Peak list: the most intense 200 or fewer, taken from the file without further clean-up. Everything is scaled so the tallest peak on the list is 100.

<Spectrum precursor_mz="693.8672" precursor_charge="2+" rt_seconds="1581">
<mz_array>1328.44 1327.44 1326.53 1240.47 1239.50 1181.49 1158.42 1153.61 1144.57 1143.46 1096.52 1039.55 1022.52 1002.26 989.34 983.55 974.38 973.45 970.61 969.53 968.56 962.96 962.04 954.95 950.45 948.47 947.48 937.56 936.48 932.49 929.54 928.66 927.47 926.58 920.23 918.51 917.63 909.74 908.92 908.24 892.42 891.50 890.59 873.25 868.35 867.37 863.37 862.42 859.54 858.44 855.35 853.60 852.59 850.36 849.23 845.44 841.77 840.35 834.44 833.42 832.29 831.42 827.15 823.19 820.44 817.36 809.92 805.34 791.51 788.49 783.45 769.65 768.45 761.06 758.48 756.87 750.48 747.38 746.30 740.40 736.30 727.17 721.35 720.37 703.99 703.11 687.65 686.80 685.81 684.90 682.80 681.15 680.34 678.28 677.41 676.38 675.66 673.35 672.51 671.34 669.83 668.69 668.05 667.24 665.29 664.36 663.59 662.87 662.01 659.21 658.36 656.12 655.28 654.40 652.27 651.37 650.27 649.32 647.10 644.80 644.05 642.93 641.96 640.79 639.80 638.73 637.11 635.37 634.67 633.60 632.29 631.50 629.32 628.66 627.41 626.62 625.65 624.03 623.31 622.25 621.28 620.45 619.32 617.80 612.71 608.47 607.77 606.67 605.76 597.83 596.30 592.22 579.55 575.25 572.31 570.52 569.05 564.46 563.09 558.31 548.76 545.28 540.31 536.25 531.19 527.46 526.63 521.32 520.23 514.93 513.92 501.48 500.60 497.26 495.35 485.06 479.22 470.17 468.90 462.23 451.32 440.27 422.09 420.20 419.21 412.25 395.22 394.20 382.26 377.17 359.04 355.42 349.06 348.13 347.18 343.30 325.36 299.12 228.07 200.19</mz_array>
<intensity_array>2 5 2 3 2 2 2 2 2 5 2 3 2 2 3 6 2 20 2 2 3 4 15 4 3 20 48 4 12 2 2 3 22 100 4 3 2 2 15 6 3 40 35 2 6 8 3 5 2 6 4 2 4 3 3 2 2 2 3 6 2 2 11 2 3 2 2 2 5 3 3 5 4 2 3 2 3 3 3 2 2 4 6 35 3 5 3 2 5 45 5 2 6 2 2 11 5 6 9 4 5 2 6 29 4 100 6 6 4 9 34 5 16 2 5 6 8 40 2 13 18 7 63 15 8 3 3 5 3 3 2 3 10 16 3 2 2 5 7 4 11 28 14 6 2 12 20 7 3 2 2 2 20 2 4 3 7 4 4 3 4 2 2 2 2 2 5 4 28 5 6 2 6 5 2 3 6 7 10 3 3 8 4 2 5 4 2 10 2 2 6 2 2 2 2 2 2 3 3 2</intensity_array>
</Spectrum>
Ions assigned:
419.21	y4
520.23	y5 +T
619.32	y6 +V
720.37	y7 +T
833.42	y8 +I
890.59	y9 +G
947.48	y10 +G
579.55	y12++ +PI
607.77	y13++ +G
440.27	b5
497.26	b6 +G
667.24	b8 +GI
768.45	b9 +T
867.37	b10 +V
968.56	b11 +T
1039.55	b12 +A
479.22	b6-H2O
536.25	b7-H2O
649.32	b8-H2O
950.45	b11-H2O
299.12	a4
684.90	precursor-H2O++
521.32	y5 isotope
650.27	b8-H2O isotope
668.05	b8 isotope
721.35	y7 isotope
834.44	y8 isotope
948.47	y10 isotope
969.53	b11 isotope
Match: GDGPIGGITVTANSK (uncertain, 50%); alternatively GDGPIGGLTVTANSK (uncertain, 50%)
The I/L forms fit the peaks equally well.
Neutral mass: 1385.720 Da

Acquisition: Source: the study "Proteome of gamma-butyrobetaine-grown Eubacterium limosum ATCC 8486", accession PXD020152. The material is from Eubacterium limosum. The sample: strain: ATCC 8486; genome: CP019962.1; material: cells; treatment: gamma-butyrobetaine as growth substrate; dose: 50 mM; medium: defined anaerobic low salt medium. The proteins underwent trypsin digestion. These spectra were measured on Orbitrap Fusion. Fragment masses are of low resolution, good to about 0.5 m/z.